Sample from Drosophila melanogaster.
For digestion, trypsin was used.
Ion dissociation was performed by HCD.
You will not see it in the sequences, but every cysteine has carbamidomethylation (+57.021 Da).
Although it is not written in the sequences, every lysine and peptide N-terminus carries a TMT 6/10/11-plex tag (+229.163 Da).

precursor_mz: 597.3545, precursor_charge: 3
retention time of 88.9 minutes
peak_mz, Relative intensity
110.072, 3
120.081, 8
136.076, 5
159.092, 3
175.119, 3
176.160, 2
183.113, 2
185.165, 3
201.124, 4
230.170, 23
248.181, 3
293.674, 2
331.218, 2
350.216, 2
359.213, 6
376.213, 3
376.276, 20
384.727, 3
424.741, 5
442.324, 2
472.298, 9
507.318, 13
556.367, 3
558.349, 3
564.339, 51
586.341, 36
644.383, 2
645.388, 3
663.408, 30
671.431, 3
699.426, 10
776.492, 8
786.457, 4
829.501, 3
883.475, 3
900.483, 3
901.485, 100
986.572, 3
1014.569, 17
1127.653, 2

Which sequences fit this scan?
1. ELNLSDIIVGMK 0.99

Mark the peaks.
376.276  y1
507.318  y2
564.339  y3
663.408  y4
776.492  y5
359.213  b1
472.298  b2
586.341  b3
699.426  b4
786.457  b5
901.485  b6
1014.569  b7
1127.653  b8
883.475  b6-H2O
331.218  a1
558.349  a3
671.431  a4
986.572  a7
183.113  int LS-H2O
201.124  int LS
230.170  cleaved tag

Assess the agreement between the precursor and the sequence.
Using the theoretical m/z of 597.3548, one obtains an error of -0.5 ppm.

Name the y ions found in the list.
y1, y2, y3, y4 and y5.

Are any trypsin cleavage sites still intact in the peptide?
No, none.

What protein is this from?
Small ribosomal subunit protein mS31 (mRpS31, Q95S88), residues 161 to 172.